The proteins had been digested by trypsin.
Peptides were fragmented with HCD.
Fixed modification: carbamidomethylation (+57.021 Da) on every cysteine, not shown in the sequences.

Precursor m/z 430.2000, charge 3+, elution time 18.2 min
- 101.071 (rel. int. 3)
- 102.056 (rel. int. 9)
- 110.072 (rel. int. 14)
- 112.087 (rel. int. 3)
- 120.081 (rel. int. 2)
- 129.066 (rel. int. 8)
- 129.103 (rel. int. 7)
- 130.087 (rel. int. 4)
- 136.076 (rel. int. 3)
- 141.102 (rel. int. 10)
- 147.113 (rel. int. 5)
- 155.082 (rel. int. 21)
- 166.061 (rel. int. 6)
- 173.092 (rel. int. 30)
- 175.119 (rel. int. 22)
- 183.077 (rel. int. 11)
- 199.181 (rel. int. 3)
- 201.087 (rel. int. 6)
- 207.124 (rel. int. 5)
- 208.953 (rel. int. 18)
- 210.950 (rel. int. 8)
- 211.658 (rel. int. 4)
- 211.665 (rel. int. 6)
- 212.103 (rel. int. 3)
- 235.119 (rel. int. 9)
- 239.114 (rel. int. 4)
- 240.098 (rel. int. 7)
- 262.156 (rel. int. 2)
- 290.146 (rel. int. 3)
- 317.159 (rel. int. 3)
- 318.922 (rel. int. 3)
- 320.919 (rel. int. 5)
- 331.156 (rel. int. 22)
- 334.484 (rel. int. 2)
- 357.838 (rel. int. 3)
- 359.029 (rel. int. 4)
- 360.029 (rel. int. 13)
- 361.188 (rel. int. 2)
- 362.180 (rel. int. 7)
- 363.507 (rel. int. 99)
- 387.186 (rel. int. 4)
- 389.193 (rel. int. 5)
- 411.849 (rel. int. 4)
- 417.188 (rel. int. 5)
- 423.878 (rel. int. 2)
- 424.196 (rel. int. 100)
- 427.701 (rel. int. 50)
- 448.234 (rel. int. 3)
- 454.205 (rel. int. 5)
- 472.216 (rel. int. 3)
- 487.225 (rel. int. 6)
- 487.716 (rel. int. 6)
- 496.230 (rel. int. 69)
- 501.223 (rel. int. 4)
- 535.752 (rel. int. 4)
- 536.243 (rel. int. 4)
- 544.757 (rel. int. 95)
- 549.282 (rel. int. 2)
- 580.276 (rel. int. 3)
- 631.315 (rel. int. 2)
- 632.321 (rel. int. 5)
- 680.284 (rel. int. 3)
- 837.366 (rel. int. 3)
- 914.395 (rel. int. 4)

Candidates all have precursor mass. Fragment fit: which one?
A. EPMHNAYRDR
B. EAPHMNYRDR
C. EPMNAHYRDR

EAPHMNYRDR, option B. How many b and y ions does each candidate match? 4 for A, 9 for B and 4 for C.

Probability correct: 0.99
Assigned peaks:
m/z 424.196: precursor-18^3+
m/z 363.507: y8^3+
m/z 544.757: y8^2+
m/z 496.230: y7^2+
m/z 427.701: y6^2+
m/z 173.092: a2
m/z 175.119: y1
m/z 331.156: y7^3+
m/z 110.072: H immonium
m/z 183.077: b2-18
m/z 235.119: int PH
m/z 102.056: a1
m/z 362.180: y5^2+
m/z 487.716: y7-17^2+
m/z 201.087: b2
m/z 487.225: y7-18^2+
m/z 207.124: int PH-28
m/z 417.188: b4-18
m/z 535.752: y8-18^2+
m/z 387.186: y9^3+
m/z 536.243: y8-17^2+
m/z 580.276: y9^2+
m/z 112.087: R-17 immonium
m/z 837.366: y6-17
m/z 680.284: b6
m/z 136.076: Y immonium
m/z 290.146: y2